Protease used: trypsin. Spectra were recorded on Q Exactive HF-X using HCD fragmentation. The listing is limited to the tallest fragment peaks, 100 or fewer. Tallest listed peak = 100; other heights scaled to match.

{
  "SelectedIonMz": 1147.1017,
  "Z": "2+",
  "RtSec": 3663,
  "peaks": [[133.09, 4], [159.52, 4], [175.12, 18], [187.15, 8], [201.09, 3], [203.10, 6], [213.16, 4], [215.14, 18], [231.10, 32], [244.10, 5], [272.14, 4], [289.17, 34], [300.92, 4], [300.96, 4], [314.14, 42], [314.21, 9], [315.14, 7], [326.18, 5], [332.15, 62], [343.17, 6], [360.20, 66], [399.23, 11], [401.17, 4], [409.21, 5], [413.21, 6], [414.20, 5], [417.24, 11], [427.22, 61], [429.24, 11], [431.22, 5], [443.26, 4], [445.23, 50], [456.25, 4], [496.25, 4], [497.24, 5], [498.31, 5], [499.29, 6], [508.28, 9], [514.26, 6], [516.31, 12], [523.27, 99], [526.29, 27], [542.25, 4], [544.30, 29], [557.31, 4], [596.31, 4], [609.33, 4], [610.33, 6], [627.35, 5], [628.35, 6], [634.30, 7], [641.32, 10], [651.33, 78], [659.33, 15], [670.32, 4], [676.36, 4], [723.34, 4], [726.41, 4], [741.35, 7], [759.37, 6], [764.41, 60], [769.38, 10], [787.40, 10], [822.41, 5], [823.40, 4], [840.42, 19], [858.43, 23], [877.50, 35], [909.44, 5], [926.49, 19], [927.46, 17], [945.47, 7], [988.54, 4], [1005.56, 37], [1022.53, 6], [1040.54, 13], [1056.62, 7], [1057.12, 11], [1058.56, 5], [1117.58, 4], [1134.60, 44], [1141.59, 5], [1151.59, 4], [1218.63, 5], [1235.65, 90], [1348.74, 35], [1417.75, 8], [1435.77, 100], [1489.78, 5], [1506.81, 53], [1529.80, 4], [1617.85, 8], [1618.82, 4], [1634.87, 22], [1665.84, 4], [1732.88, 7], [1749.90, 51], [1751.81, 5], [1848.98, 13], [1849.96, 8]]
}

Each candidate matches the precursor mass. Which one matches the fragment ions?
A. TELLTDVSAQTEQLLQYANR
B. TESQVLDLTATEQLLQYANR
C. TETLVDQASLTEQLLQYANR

Chosen: C (TETLVDQASLTEQLLQYANR). b and y ions that find a matching peak: 12 for A, 13 for B and 25 for C.

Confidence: secure, 99%
Peak identities:
mz,ion
175.12,y1
289.17,y2
360.20,y3
523.27,y4
651.33,y5
764.41,y6
877.50,y7
1005.56,y8
1134.60,y9
1235.65,y10
1348.74,y11
1435.77,y12
1506.81,y13
1634.87,y14
1749.90,y15
1848.98,y16
231.10,b2
332.15,b3
445.23,b4
544.30,b5
659.33,b6
787.40,b7
858.43,b8
945.47,b9
1058.56,b10
272.14,y2-NH3
634.30,y5-NH3
988.54,y8-NH3
1117.58,y9-NH3
1218.63,y10-NH3
609.33,y10-H2O 2+
1417.75,y12-H2O
1489.78,y13-NH3
1617.85,y14-NH3
1732.88,y15-NH3
314.14,b3-H2O
427.22,b4-H2O
526.29,b5-H2O
641.32,b6-H2O
769.38,b7-H2O
840.42,b8-H2O
1040.54,b10-H2O
1141.59,b11-H2O
203.10,a2
417.24,a4
187.15,internal-TL-CO
213.16,internal-LV
215.14,internal-TL
244.10,internal-DQ
315.14,internal-DQA
343.17,internal-VDQ
414.20,internal-VDQA
429.24,internal-TLVD
431.22,internal-SLTE
443.26,internal-ETLV